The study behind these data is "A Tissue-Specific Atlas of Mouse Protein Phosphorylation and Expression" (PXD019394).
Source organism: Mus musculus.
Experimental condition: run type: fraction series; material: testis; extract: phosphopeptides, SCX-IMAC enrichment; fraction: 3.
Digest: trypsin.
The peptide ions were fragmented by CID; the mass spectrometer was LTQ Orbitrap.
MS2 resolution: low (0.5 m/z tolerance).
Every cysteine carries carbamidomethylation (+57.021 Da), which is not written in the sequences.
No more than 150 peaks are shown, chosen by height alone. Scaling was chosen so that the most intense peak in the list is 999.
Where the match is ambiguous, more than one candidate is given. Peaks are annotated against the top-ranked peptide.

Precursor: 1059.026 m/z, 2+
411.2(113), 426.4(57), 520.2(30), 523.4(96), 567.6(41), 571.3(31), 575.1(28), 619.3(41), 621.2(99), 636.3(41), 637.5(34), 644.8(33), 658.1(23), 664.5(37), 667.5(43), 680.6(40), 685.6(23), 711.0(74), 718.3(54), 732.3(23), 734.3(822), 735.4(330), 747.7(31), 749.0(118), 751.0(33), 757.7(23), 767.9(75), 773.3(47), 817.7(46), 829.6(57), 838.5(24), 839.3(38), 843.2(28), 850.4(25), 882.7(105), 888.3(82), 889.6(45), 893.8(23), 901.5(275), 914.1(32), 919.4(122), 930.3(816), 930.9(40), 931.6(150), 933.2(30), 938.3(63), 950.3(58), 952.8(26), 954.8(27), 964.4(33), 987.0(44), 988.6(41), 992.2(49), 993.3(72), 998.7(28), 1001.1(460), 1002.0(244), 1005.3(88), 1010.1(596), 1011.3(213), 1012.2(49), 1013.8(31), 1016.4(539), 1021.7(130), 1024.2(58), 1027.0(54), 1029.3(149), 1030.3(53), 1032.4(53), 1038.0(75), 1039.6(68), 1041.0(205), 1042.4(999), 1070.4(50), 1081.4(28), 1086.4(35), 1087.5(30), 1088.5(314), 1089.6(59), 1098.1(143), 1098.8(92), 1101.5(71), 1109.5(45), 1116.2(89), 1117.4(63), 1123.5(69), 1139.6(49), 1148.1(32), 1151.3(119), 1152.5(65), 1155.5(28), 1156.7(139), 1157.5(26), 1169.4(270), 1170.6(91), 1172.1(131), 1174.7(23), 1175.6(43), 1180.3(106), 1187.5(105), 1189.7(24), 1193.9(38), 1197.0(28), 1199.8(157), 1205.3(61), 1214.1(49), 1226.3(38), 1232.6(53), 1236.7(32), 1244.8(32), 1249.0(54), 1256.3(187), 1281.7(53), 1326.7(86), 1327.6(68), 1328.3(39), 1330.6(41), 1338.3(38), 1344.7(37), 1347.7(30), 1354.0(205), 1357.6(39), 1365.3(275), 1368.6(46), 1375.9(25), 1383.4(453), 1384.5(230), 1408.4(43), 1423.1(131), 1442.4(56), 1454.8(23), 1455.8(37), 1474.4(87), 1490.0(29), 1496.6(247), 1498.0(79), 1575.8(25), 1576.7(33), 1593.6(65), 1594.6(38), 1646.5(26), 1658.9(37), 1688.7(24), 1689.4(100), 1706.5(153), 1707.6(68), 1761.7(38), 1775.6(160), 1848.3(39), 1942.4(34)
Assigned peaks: 411.2 y3, 619.3 y5-H2O, 636.3 y6-H3PO4, 734.3 y6, 735.4 y6 13C, 773.3 b7, 901.5 b8, 930.3 y8, 1001.1 y9, 1002.0 y9 13C, 1010.1 precursor-H3PO4^2, 1029.3 b9, 1030.3 b9 13C, 1070.4 y10-H2O, 1088.5 y10, 1089.6 y10 13C, 1116.2 b10, 1169.4 b11-H2O, 1170.6 b11-H2O 13C, 1187.5 b11, 1365.3 b13-H2O, 1383.4 b13, 1384.5 b13 13C, 1593.6 b15, 1594.6 b15 13C, 1688.7 b16-H2O, 1706.5 b16, 1707.6 b16 13C, 1775.6 b17-H3PO4
Peptide: ELSESVQQQSAPVPLIS[+79.9663]PK
Certainty: 99%
Modified residues: phosphorylation on S17 | Monoisotopic mass: 2116.0453 Da | Intensity explained: 42% | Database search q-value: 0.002 | From protein: Protein kinase C binding protein 1 (Zmynd8, Q80Y82) | Residues: 557-575 | Species: Mus musculus | Order taken from the database: E1-Q7, P12-V13, P14-L15, S17-K19